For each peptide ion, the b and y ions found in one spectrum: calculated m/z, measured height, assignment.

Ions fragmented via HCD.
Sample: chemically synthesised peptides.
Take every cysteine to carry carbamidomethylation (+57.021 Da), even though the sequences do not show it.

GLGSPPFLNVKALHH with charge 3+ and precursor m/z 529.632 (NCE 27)
[
    636.8642 100 = y11^2+
    708.8909 28 = y13^2+
    171.1128 15 = b2
    156.0768 14 = y1
    588.3378 14 = y10^2+
    315.1663 7 = b4
    228.1343 5 = b3
    680.3802 5 = y12^2+
    1175.6683 3 = y10
    605.3518 2 = y5
    293.1357 2 = y2
    818.4631 2 = y7
    477.2568 2 = y4
    931.5472 1 = y8
    539.8115 1 = y9^2+
    1078.6156 1 = y9
    704.4202 1 = y6
    406.2197 1 = y3
    466.2773 1 = y8^2+
    412.2191 1 = b5
    409.7352 1 = y7^2+
]

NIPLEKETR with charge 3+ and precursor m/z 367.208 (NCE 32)
[
    662.3468 100 = y5
    436.7455 70 = y7^2+
    276.1666 65 = y2
    533.3042 62 = y4
    775.4308 58 = y6
    388.2191 44 = y6^2+
    175.1190 31 = y1
    405.2092 28 = y3
    267.1557 9 = y4^2+
    331.6770 7 = y5^2+
    228.1343 7 = b2
    872.4836 1 = y7
    493.2875 1 = y8^2+
]

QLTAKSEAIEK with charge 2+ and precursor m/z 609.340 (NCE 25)
[
    976.5309 100 = y9
    276.1554 48 = y2
    242.1499 47 = b2
    488.7691 47 = y9^2+
    676.3512 45 = y6
    147.1128 43 = y1
    804.4462 31 = y7
    875.4833 29 = y8
    545.3112 25 = y10^2+
    1071.5681 17 = b10
    942.5255 16 = b9
    460.2766 16 = y4
    343.1976 13 = b3
    536.2877 8 = b10^2+
    414.2347 7 = b4
    589.3192 6 = y5
    829.4414 6 = b8
    389.2395 6 = y3
    1089.6150 5 = y10
    758.4043 5 = b7
    542.3297 4 = b5
    438.2453 4 = y8^2+
    402.7267 3 = y7^2+
]

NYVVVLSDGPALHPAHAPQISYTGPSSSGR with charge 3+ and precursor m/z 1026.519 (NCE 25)
[
    377.1819 100 = b3
    1195.5778 77 = y24^2+
    1252.1199 69 = y25^2+
    476.2504 67 = b4
    1094.5483 62 = y22^2+
    1301.6541 59 = y26^2+
    278.1135 57 = b2
    1351.1882 47 = y27^2+
    575.3188 38 = b5
    1152.0618 28 = y23^2+
    1066.0376 20 = y21^2+
    1336.6492 19 = y13
    856.9212 17 = y17^2+
    1400.7224 15 = y28^2+
    925.4506 15 = y18^2+
    688.4028 15 = b6
    668.8282 10 = y13^2+
    998.4537 8 = y10
    1017.5112 8 = y20^2+
    871.4547 7 = b17^2+
    1365.7162 7 = b13
    1712.8351 7 = y17
    890.4618 6 = b8
    1407.6863 5 = y14
    981.9927 5 = y19^2+
    647.3107 4 = y7
    748.3584 4 = y8
    1293.1610 4 = b25^2+
    1040.5524 4 = b20^2+
    775.4349 4 = b7
    911.4218 4 = y9
    835.9361 3 = b16^2+
    947.4833 3 = b9
    175.1190 3 = y1
    772.8762 3 = y15^2+
    136.0730 2 = immonium Y
    704.3468 2 = y14^2+
    590.2892 2 = y6
    984.0103 2 = b19^2+
    1228.6572 2 = b12
    1544.7452 2 = y15
    1111.5378 2 = y11
]

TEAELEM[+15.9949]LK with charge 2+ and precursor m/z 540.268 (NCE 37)
[
    231.0975 100 = b2
    407.2323 23 = y3
    849.4387 22 = y7
    649.3589 18 = y5
    536.2748 16 = y4
    302.1347 15 = b3
    260.1969 14 = y2
    147.1128 11 = y1
    778.4015 9 = y6
    431.1772 2 = b4
    978.4812 1 = y8
    325.1831 1 = y5^2+
    544.2613 1 = b5
    673.3039 1 = b6
]

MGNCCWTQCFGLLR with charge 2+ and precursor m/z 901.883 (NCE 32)
[
    994.5139 100 = y8
    1180.5931 69 = y9
    893.4662 52 = y7
    765.4076 50 = y6
    1340.6238 44 = y10
    458.3085 34 = y4
    605.3770 25 = y5
    175.1190 23 = y1
    303.1122 21 = b3
    288.2030 17 = y2
    463.1428 16 = b4
    1500.6544 14 = y11
    189.0692 6 = b2
    401.2871 6 = y3
    623.1735 5 = b5
    750.8309 3 = y11^2+
    1671.7189 3 = y13
    809.2527 2 = b6
    1614.6974 1 = y12
    910.3004 1 = b7
    1038.3590 1 = b8
    590.8002 1 = y9^2+
    836.3631 1 = y13^2+
]

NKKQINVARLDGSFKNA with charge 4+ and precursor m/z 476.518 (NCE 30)
[
    427.5860 100 = b11^3+
    623.3148 34 = y6
    539.7856 25 = y10^2+
    589.3198 24 = y11^2+
    646.3413 20 = y12^2+
    786.4363 19 = b14^2+
    204.0979 17 = y2
    712.9020 15 = b13^2+
    669.3860 14 = b12^2+
    186.1237 10 = b3^2+
    554.3091 10 = y15^3+
    597.0075 9 = y16^3+
    332.1928 8 = y3
    243.1452 8 = b2
    567.3250 7 = b15^3+
    499.2987 7 = b4
    612.3828 6 = b5
    504.2671 5 = y9^2+
    306.6950 5 = b5^2+
    413.2507 5 = b7^2+
    640.8753 4 = b11^2+
    475.6038 4 = b13^3+
    363.7165 3 = b6^2+
    371.2401 3 = b3
    250.1530 3 = b4^2+
    240.1343 2 = y4^2+
]

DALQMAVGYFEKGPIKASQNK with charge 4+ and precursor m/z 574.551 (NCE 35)
[
    783.9174 100 = y14^2+
    147.1128 97 = y1
    187.0713 83 = b2
    673.8750 49 = y12^2+
    833.4516 42 = y15^2+
    300.1554 39 = b3
    555.9702 37 = y15^3+
    868.9702 36 = y16^2+
    547.2834 35 = y5
    755.4066 28 = y13^2+
    522.9473 25 = y14^3+
    623.3293 24 = y17^3+
    934.4904 22 = y17^2+
    261.1557 21 = y2
    535.8195 21 = y10^2+
    600.3408 18 = y11^2+
    942.5367 18 = y9
    579.6492 18 = y16^3+
    675.3784 16 = y6
    476.2463 14 = y4
    471.7720 12 = y9^2+
    428.2140 10 = b4
    885.5153 8 = y8
    503.9402 8 = y13^3+
    443.2613 6 = y8^2+
    449.5858 5 = y12^3+
    636.3292 4 = b18^3+
    195.1108 4 = y3^2+
    1199.6743 4 = y11
    559.2545 4 = b5
    338.1928 3 = y6^2+
    131.0815 2 = y2^2+
]

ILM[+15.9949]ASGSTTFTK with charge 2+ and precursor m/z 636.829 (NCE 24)
[
    899.4469 100 = y9
    1046.4823 92 = y10
    523.7448 85 = y10^2+
    828.4098 62 = y8
    580.2868 56 = y11^2+
    374.2108 41 = b3
    741.3777 39 = y7
    227.1754 35 = b2
    445.2479 12 = b4
    532.2800 9 = b5
    684.3563 7 = y6
    248.1605 7 = y2
    1159.5664 7 = y11
    395.2289 5 = y3
    597.3243 4 = y5
    496.2766 4 = y4
    147.1128 3 = y1
    589.3014 2 = b6
    1126.5449 2 = b11
    676.3334 1 = b7
]

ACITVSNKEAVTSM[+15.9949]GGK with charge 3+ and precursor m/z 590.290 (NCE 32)
[
    232.0750 100 = b2
    712.8561 75 = y14^2+
    769.3981 64 = y15^2+
    596.2708 52 = y6
    612.7981 31 = y12^2+
    766.3763 28 = y8
    895.4189 28 = y9
    662.3323 23 = y13^2+
    695.3392 20 = y7
    147.1128 18 = y1
    261.1557 13 = y3
    495.2232 12 = y5
    1224.5889 12 = y12
    545.2752 10 = b5
    512.2606 9 = y10^2+
    345.1591 9 = b3
    1074.5248 9 = b10
    569.2820 9 = y11^2+
    408.1911 8 = y4
    1023.5139 7 = y10
    849.4135 7 = y16^2+
    204.1343 6 = y2
    1003.4877 5 = b9
    446.2068 5 = b4
    874.4451 4 = b8
    1137.5569 4 = y11
]

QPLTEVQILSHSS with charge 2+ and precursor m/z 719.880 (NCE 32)
[
    417.1729 100 = y4
    870.4680 88 = y8
    330.1408 87 = y3
    771.3995 74 = y7
    999.5106 72 = y9
    530.2569 66 = y5
    643.3409 54 = y6
    1100.5582 39 = y10
    1213.6423 30 = y11
    667.3591 19 = b12^2+
    322.1741 16 = y6^2+
    339.2027 15 = b3
]

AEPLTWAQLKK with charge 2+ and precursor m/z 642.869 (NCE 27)
[
    542.8293 100 = y9^2+
    1084.6514 14 = y9
    874.5145 11 = y7
    201.0870 7 = b2
    773.4669 6 = y6
    147.1128 3 = y1
    587.3875 3 = y5
    987.5986 3 = y8
    298.1397 2 = b3
    512.2715 1 = b5
    607.3506 1 = y10^2+
    275.2078 1 = y2
    437.7609 1 = y7^2+
    516.3504 1 = y4
    411.2238 1 = b4
    388.2918 1 = y3
    698.3508 1 = b6
    897.4465 1 = b8
    1010.5306 1 = b9
    494.3029 1 = y8^2+
]